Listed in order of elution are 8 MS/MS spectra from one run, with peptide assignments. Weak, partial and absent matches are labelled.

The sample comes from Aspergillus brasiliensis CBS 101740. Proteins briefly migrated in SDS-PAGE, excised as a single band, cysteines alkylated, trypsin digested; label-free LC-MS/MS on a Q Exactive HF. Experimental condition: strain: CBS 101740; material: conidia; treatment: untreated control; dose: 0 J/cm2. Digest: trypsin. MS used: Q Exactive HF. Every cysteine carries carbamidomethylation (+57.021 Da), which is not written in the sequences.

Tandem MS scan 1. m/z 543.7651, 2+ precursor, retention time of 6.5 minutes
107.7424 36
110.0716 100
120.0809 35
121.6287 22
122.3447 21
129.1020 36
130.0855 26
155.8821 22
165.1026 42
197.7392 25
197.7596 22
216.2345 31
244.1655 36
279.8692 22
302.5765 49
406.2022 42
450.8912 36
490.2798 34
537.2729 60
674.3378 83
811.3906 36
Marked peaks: {"110.0716": "imm. H", "674.3378": "y6+", "537.2729": "y5+", "406.2022": "y7++", "811.3906": "y7+", "120.0809": "imm. F"}
Proposed peptide: FQHHFASGR 0.90
PTMs: none | Explained intensity: 44% | Cleavages seen: 3 of 8

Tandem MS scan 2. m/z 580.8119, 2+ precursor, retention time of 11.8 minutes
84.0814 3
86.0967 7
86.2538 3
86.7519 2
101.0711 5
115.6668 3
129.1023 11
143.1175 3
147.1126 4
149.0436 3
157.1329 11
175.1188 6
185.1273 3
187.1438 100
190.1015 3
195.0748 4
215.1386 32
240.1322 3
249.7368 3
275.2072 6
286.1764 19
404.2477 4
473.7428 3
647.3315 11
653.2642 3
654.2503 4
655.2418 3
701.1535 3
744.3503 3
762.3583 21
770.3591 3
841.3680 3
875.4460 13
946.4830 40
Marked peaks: {"187.1438": "a2+", "946.4830": "y9+", "215.1386": "b2+", "762.3583": "y7+", "286.1764": "b3+", "875.4460": "y8+", "157.1329": "int. IA-CO", "129.1023": "y1-H2O+", "647.3315": "y6+", "86.0967": "imm. L/I", "275.2072": "y2+", "147.1126": "y1+", "404.2477": "y3+", "473.7428": "y9++", "84.0814": "imm. K-NH3", "185.1273": "int. IA", "744.3503": "y7-H2O+"}
Proposed peptide: TIAIDGGEEKK 0.99
PTMs: none | Explained intensity: 84% | Cleavages seen: 7 of 10

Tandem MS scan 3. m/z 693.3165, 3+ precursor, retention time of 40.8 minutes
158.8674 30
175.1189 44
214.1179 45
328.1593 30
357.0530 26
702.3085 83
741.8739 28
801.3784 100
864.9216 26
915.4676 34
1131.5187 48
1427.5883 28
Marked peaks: {"801.3784": "y7+", "702.3085": "y6+", "1131.5187": "y10+", "214.1179": "b2+", "175.1189": "y1+", "328.1593": "b3+"}
Proposed peptide: VNNDAATNFGCIVSDSHTR 0.90
PTMs: only the fixed ones | Explained intensity: 67% | Cleavages seen: 6 of 18

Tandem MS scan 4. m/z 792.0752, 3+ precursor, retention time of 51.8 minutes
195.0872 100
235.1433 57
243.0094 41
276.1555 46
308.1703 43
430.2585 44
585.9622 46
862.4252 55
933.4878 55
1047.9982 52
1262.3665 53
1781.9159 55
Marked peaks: {"235.1433": "a2+", "862.4252": "y8+", "933.4878": "b8+", "276.1555": "y2+", "308.1703": "int. IHG"}
Proposed peptide: VYNSDKLIHGGLSGAMAGDLVEK 0.60

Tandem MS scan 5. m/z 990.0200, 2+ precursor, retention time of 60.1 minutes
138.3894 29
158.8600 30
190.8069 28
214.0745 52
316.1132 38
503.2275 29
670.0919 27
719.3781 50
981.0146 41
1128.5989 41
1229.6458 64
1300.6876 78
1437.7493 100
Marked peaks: {"1437.7493": "y12+", "1300.6876": "y11+", "1229.6458": "y10+", "719.3781": "y12++", "981.0146": "precursor-H2O++", "1128.5989": "y9+", "316.1132": "b3+"}
Proposed peptide: EADLIHATHYANELLLR 0.90
PTMs: none | Explained intensity: 68% | Cleavages seen: 5 of 16

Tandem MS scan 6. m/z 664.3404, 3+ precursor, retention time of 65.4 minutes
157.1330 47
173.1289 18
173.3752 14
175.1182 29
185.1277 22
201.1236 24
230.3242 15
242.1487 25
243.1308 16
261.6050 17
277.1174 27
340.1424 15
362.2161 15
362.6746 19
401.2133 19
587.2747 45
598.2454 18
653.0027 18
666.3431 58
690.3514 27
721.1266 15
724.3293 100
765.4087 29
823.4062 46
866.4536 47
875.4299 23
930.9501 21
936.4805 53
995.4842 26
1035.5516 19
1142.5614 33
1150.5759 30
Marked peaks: {"724.3293": "y6+", "936.4805": "y8+", "823.4062": "y7+", "587.2747": "y5+", "1150.5759": "y10+", "175.1182": "y1+", "242.1487": "b2+", "875.4299": "y15++", "930.9501": "y16-NH3++", "362.6746": "y6++", "1035.5516": "y9+", "401.2133": "y3+", "243.1308": "int. EL"}
Proposed peptide: IQEELDLDVLVHGEPER 0.99
PTMs: none | Explained intensity: 48% | Cleavages seen: 9 of 16
Likely interfering peptide: AIFETVGSFVEK (2+, m/z 663.85): b2+ 185.1277, y6+ 666.3431, y7+ 765.4087, y8+ 866.4536, y10+ 1142.5614

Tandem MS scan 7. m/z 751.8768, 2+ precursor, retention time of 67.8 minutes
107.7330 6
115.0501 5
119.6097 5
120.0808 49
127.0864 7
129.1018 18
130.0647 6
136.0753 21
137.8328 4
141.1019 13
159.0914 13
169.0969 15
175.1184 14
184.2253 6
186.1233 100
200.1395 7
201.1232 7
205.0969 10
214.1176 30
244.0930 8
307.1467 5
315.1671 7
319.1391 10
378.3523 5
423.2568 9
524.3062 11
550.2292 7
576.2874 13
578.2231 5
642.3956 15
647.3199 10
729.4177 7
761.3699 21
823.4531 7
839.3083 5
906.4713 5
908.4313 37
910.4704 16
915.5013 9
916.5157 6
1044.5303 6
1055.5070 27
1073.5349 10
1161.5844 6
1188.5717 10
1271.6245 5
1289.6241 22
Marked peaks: {"186.1233": "a2+", "214.1176": "b2+", "1289.6241": "y11+", "136.0753": "imm. Y", "129.1018": "y1-H2O+", "910.4704": "y8+", "524.3062": "y4+", "1188.5717": "y10+", "1073.5349": "y9+", "423.2568": "y3+", "315.1671": "b3+", "823.4531": "y7+", "1271.6245": "y11-H2O+"}
Proposed peptide: NVTDYSDALTYLK 0.90
PTMs: none | Explained intensity: 42% | Cleavages seen: 7 of 12
Likely interfering peptide: FGNEFFNATWNR (2+, m/z 751.84): y1+ 175.1184, b2+ 205.0969, b3+ 319.1391, y4+ 576.2874, y5+ 647.3199, y6+ 761.3699, y7+ 908.4313, y8+ 1055.5070

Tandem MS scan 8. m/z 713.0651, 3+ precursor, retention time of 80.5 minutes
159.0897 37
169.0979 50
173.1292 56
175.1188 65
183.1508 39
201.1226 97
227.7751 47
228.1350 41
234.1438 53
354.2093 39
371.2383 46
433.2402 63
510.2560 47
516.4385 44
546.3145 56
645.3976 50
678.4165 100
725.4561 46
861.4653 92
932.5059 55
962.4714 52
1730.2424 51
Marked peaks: {"678.4165": "b7+", "201.1226": "int. TV", "861.4653": "y8+", "433.2402": "y4+", "546.3145": "y5+", "173.1292": "int. TV-CO", "932.5059": "y9+", "234.1438": "y2+", "169.0979": "b2+", "645.3976": "y6+"}
Proposed peptide: APPITVVPSLETASEVIAQSK 0.90
PTMs: none | Explained intensity: 55% | Cleavages seen: 8 of 20